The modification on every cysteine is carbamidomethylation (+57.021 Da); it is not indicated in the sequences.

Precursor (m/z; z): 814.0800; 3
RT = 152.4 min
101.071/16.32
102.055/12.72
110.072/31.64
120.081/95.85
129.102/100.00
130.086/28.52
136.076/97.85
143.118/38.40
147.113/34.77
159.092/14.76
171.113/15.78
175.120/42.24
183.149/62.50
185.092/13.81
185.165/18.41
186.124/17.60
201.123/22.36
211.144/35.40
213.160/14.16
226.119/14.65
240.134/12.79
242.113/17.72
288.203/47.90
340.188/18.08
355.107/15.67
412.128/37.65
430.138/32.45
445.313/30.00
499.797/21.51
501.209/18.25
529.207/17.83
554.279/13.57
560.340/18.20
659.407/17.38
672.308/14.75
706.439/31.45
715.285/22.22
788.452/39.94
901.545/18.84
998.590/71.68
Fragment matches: y1 at 147.113, y4 at 445.313, y5 at 560.340, y6 at 659.407, y7 at 788.452, y9 at 998.590, y9++ at 499.797, b4 at 430.138, b5 at 529.207, b6 at 715.285, y1-H2O at 129.102, y1-NH3 at 130.086, b3-H2O at 355.107, b4-H2O at 412.128, a5 at 501.209, int. ELP at 340.188, int. PIEVD at 554.279, Imm-Q at 101.071, Imm-E at 102.055, Imm-W at 159.092
Hits:
1. [-17.0265]-QCTGVWNQKDELPIEVDLGKK (prob. 0.99)
Modifications: cyclisation to pyroglutamate on the N-terminus
Calculated mass: 2439.2104 Da
Bond coverage: 9 of 20
Taxon: Homo sapiens

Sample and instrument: Species: Homo sapiens. Sample conditions: strain: primary human umbilical vein endothelial cells (HUVEC); material: cells; extract: nuclear protein fraction; treatment: untreated control; method: Q Exactive, data-dependent label-free. Peptides were produced with trypsin as the protease. Fragmentation by HCD.